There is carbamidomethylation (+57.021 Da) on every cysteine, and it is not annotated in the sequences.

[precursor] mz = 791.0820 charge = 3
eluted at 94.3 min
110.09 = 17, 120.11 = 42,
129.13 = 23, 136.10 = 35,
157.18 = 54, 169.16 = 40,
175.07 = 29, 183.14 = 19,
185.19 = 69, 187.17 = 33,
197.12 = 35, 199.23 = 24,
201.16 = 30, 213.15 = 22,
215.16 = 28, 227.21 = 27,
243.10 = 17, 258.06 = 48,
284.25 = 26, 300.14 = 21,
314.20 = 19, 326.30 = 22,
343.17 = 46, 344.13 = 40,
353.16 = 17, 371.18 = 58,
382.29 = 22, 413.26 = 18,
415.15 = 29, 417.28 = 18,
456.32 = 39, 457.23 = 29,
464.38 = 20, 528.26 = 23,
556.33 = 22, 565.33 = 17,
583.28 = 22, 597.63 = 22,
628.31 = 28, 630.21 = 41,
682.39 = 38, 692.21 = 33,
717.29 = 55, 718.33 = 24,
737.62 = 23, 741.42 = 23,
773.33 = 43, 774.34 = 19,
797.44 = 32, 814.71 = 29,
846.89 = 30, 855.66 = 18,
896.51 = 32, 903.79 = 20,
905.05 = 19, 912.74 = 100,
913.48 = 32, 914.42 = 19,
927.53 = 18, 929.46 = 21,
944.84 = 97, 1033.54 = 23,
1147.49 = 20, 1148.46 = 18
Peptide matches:
  IAEGLPVM[Oxidation]ALNVNHVDVNFFR [99%]
Chemical formula: C107H167N29O30S; Theoretical neutral mass: 2370.2154 Da; Bond coverage: 14 of 20; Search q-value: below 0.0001; Precursor neutral mass: 2370.224 Da; Residues the ladder does not order: I1-A2, P6-V7, L10-V12, N18-F20
Identified fragments:
110.09 imm H
120.11 imm F
157.18 a2+ or y1-H2O+
175.07 y1+
185.19 b2+
314.20 b3+
353.16 b4-H2O+
371.18 b4+
565.33 y4-H2O+
583.28 y4+
630.21 y16+++
682.39 y5+
737.62 y12++
773.33 y13++
797.44 y6+
846.89 y14++
896.51 y7+
944.84 y16++
1033.54 y8+
1147.49 y9+
1148.46 y9+ isotope

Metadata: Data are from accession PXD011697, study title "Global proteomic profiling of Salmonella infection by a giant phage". The sample analysed here came from Salmonella phage SPN3US. Recorded for this sample: material: cells; medium: M9CA medium with glucose. Digestion protease: trypsin. Spectrometer: Orbitrap Fusion Lumos. Fragments were measured at unit resolution, so match them within 0.5 m/z.